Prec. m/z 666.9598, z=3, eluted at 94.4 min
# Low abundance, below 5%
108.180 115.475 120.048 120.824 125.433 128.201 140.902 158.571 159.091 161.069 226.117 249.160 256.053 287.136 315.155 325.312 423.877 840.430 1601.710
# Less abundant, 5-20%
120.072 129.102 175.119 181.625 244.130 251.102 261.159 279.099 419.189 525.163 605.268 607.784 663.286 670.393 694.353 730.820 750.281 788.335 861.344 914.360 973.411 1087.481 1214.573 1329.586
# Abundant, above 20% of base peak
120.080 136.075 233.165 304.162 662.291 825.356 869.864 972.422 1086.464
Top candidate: FIYDMDKNFYGWDER
Confidence: 0.99
Also possible: -
PTMs: none
Molecular formula: C93H123N21O27S
Theoretical neutral mass: 1997.8618 Da
Precursor error: -2.1 ppm
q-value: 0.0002
Source protein: Acetyl-coenzyme A carboxylase carboxyl transferase subunit beta, chloroplastic (accD, P56765)
Species: Arabidopsis thaliana
Observed mass: 1997.858 Da
Ions assigned: imm(F) = 120.080 | imm(Y) = 136.075 | imm(W) = 159.091 | y1 = 175.119 | a2 = 233.165 | internal DK = 244.130 | internal YD-CO = 251.102 | b2 = 261.159 | internal YD = 279.099 | y2-NH3 = 287.136 | y2 = 304.162 | y3 = 419.189 | internal YDMD = 525.163 | y4 = 605.268 | y9++ = 607.784 | y5 = 662.291 | y11++ = 730.820 | y12++ = 788.335 | y6 = 825.356 | y13-NH3++ = 861.344 | y13++ = 869.864 | y7 = 972.422 | y8 = 1086.464 | y10 = 1329.586

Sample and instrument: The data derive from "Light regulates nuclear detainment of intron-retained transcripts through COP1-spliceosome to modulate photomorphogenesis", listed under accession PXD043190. organism=Arabidopsis thaliana. Sample conditions: genotype: DCS3 overexpression (HA tag); treatment: immunoprecipitation bait DCS3 (HA tag). Digestion of the proteins employed trypsin. The mass spectrometer used was Orbitrap Fusion, with HCD as the fragmentation method.